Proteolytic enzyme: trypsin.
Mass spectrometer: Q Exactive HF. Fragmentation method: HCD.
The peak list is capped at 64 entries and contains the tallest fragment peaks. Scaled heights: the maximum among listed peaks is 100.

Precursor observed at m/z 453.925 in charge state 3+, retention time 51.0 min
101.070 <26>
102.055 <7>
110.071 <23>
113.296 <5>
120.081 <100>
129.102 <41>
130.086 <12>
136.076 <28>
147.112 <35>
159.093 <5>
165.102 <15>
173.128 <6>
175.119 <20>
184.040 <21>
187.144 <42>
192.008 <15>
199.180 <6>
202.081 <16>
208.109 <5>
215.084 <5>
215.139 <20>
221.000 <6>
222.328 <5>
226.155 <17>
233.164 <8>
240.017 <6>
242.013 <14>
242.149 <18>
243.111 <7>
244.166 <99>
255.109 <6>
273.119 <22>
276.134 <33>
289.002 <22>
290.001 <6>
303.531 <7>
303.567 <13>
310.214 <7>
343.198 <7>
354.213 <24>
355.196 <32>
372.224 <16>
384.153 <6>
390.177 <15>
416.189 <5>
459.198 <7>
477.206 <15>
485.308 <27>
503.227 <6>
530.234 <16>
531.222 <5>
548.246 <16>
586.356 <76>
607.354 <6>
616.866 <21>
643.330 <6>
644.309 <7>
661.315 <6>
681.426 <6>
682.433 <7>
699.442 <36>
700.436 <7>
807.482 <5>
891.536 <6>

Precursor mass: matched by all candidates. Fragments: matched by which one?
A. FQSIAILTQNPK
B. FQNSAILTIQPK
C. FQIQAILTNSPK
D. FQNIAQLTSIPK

Choice B, FQNSAILTIQPK. Totals of matched b and y ions: 3 for A, 10 for B, 3 for C and 4 for D.

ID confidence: 0.99
What each peak is: 147.11: y1, 244.17: y2, 372.22: y3, 485.31: y4, 586.36: y5, 699.44: y6, 276.13: b2, 390.18: b3, 477.21: b4, 548.25: b5, 129.10: y1-H2O, 130.09: y1-NH3, 226.16: y2-H2O, 354.21: y3-H2O, 355.20: y3-NH3, 681.43: y6-H2O, 459.20: b4-H2O, 530.23: b5-H2O, 531.22: b5-NH3, 644.31: b6-NH3, 187.14: internal LT-CO, 202.08: internal NS, 215.14: internal LT, 242.15: internal IQ, 243.11: internal QN, 255.11: internal NSA-H2O, 273.12: internal NSA, 343.20: internal TIQ, 101.07: imm Q, 120.08: imm F